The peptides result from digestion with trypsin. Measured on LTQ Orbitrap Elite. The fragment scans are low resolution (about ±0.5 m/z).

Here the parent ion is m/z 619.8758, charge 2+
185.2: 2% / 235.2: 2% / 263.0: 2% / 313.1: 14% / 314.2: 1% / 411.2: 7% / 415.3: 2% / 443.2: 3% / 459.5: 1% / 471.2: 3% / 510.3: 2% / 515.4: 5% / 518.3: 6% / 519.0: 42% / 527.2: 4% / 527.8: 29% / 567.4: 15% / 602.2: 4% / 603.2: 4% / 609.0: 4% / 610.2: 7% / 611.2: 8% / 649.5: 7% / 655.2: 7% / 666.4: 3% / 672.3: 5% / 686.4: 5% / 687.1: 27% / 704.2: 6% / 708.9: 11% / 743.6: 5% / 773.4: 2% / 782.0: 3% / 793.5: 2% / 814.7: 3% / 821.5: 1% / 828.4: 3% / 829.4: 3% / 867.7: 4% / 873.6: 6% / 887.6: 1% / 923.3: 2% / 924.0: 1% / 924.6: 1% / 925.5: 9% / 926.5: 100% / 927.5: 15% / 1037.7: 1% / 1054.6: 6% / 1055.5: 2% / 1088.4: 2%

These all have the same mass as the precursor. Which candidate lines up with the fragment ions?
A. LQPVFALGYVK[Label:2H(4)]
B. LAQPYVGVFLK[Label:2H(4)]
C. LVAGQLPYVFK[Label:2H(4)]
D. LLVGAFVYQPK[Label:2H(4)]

Pick B, LAQPYVGVFLK[Label:2H(4)].

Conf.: 99%
Assignments: {"185.2": "b2+", "313.1": "b3+", "411.2": "y3+", "510.3": "y4+", "527.8": "y9++", "567.4": "y5+", "655.2": "b6-NH3+", "666.4": "y6+", "672.3": "b6+", "828.4": "b8+", "926.5": "y8+", "927.5": "y8+ iso1", "1054.6": "y9+", "1055.5": "y9+ iso1", "1088.4": "b10+"}